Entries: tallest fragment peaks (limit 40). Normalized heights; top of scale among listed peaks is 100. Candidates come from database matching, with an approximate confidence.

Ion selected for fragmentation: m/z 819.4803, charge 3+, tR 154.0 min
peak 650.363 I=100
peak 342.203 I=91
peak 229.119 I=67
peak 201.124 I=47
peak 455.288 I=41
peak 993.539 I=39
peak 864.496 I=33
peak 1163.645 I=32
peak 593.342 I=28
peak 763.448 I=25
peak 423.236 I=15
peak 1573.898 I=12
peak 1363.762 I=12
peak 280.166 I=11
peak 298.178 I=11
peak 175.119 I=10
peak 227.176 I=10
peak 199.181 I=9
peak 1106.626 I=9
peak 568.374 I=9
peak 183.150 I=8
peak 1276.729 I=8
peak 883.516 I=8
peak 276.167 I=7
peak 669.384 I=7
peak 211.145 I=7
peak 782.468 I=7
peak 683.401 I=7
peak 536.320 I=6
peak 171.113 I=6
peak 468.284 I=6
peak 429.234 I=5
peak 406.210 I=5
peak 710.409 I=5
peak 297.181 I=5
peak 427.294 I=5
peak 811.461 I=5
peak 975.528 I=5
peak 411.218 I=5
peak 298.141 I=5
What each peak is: [(175.119, "y1"), (276.167, "y2"), (423.236, "y3"), (536.320, "y4"), (593.342, "y5"), (650.363, "y6"), (763.448, "y7"), (864.496, "y8"), (993.539, "y9"), (1106.626, "y10"), (1163.645, "y11"), (1276.729, "y12"), (1363.762, "y13"), (1573.898, "y15"), (229.119, "b2"), (342.203, "b3"), (455.288, "b4"), (568.374, "b5"), (683.401, "b6"), (782.468, "b7"), (883.516, "b8"), (406.210, "y3-NH3"), (975.528, "y9-H2O"), (201.124, "a2"), (427.294, "a4"), (171.113, "int(LG)"), (183.150, "int(PL-CO)"), (199.181, "int(IL-CO)"), (211.145, "int(PL)"), (227.176, "int(IL)"), (280.166, "int(VTP-H2O)"), (298.178, "int(VTP)"), (429.234, "int(LDVT)"), (468.284, "int(PLSLG)")]
Best hit: DILLLDVTPLSLGIETLGGIFTR
Chance of being right: 99%
Modified residues: none
Formula: C113H190N26O34
Intensity explained: 96%
Cleavages seen: 20 of 22
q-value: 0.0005
Neutral mass: 2455.419 Da

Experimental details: enzyme=trypsin. Spectrometer: Q Exactive.